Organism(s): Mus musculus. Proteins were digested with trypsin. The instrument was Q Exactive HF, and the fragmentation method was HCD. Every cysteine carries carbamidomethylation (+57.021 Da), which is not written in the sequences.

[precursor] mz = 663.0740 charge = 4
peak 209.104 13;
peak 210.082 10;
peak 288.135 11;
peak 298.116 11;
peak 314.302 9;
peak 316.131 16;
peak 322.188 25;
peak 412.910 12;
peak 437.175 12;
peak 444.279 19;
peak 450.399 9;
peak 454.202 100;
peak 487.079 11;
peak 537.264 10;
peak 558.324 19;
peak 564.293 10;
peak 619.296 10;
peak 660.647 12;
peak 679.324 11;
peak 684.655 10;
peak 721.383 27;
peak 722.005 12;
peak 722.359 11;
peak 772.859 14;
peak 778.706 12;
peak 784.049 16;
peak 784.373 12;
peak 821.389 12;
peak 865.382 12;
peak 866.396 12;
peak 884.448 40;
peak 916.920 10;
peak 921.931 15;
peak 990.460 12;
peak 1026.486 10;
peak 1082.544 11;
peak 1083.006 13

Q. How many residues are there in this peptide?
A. Length: 21 residues.

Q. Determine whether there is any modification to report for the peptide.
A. Yes. Modification(s): deamidation on N11.

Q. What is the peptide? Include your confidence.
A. GLEWLAHIWWN(deam)DDKYYNPSLK - probable, 95%

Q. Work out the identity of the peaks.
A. 322.188 int. LAH, 444.279 y4, 558.324 y5, 564.293 y9^2+, 660.647 y15^3+, 679.324 y11^2+, 721.383 y6, 784.049 y18^3+, 865.382 y13^2+, 884.448 y7, 921.931 y14^2+, 990.460 y15^2+, 1082.544 y17^2+

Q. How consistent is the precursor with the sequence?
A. The deviation from the calculated m/z of 663.0748 is -1.2 ppm.

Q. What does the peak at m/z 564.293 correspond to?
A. m/z 564.293 corresponds to y9^2+, i.e. the last 9 residues (DKYYNPSLK), charge 2+.